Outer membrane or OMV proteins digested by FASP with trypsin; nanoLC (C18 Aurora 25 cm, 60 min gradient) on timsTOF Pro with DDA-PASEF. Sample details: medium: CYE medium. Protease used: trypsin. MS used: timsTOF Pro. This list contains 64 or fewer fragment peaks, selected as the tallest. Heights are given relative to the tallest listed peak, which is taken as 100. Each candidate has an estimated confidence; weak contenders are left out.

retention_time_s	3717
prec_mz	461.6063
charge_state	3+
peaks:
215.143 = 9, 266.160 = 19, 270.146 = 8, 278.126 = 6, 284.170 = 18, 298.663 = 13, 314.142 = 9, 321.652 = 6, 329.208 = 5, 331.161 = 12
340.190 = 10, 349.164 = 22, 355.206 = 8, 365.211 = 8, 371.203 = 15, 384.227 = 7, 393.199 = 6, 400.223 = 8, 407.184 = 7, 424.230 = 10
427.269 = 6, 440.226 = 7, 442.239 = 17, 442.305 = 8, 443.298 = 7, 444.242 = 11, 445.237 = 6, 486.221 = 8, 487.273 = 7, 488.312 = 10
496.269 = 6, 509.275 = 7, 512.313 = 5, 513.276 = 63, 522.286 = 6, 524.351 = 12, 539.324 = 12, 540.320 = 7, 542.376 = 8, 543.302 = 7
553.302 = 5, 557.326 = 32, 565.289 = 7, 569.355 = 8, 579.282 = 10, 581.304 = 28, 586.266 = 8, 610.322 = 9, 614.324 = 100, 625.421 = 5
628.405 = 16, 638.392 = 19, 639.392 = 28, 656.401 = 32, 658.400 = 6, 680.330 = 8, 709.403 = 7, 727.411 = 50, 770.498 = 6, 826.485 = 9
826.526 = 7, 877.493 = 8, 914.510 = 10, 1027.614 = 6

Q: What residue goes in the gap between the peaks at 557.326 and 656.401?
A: Between the peaks lies a gap of 99.075, matching valine (V), for which the residue mass is 99.068.

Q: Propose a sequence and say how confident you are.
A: KDLLSVLTAASHK
Confidence: 99%

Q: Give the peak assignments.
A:
266.160  y2-H2O
284.170  y2
298.663  y6-H2O²⁺
331.161  internal-TAAS
340.190  b3-NH3
355.206  y7-H2O²⁺
371.203  y3
424.230  y4-H2O
442.239  y4
513.276  y5
557.326  b5
614.324  y6
628.405  a6
638.392  b6-H2O
656.401  b6
709.403  y7-H2O
727.411  y7
826.485  y8

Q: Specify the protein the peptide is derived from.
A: RagB/SusD domain protein (Fjoh_0404, A5FMX2), residues 176 to 188.

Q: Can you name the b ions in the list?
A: b5 and b6.

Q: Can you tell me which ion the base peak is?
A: The identity of the m/z 614.324 peak is y6: the last 6 residues (TAASHK), charge 1+.

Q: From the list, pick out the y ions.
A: y2, y3, y4, y5, y6, y7 and y8.